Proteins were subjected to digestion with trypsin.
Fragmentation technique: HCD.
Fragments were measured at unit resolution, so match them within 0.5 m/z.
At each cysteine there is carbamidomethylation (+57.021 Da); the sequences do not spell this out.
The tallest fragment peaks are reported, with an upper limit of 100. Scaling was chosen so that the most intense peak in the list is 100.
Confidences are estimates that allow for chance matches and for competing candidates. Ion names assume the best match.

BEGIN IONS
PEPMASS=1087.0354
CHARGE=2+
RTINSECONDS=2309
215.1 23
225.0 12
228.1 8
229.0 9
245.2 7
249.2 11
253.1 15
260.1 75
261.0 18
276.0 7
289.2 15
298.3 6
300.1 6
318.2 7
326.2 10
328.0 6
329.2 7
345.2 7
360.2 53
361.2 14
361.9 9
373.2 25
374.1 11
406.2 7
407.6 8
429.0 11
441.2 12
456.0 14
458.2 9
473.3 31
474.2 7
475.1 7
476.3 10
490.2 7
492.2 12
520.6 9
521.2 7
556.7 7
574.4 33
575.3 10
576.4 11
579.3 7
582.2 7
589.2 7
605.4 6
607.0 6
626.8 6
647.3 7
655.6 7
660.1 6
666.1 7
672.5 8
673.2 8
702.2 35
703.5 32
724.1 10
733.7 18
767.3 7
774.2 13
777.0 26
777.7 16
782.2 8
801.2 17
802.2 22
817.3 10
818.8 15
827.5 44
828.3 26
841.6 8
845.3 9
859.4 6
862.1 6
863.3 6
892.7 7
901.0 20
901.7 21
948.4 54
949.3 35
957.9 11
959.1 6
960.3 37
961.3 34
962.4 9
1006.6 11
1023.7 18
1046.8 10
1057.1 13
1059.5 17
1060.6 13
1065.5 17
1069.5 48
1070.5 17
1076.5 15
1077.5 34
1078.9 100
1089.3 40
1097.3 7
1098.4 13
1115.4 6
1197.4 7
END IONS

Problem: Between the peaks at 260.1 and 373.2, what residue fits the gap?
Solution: The spacing of 113.1 matches leucine or isoleucine (L/I), whose residue mass is 113.1.

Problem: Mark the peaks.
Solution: 260.1 is b3; 289.2 is y2; 345.2 is a4; 360.2 is y3; 361.2 is y3 isotope; 373.2 is b4; 473.3 is y4; 474.2 is y4 isotope; 492.2 is a5; 574.4 is y5; 575.3 is y5 isotope; 702.2 is y6; 777.0 is y13++; 817.3 is a8; 827.5 is y14++; 845.3 is b8; 901.0 is y15++; 948.4 is y8; 949.3 is y8 isotope; 960.3 is b9; 1059.5 is y9-NH3; 1060.6 is y9-NH3 isotope; 1076.5 is y9

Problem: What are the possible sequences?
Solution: GAMLFTSHDHQFVQTIANR
Certainty: very high, 99%
Could also be: none in contention

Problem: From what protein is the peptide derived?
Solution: Uncharacterized ABC transporter ATP-binding protein YkpA (ykpA, O31716), residues 487 to 505.

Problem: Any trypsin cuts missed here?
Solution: None.

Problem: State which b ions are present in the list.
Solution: b3, b4, b8 and b9.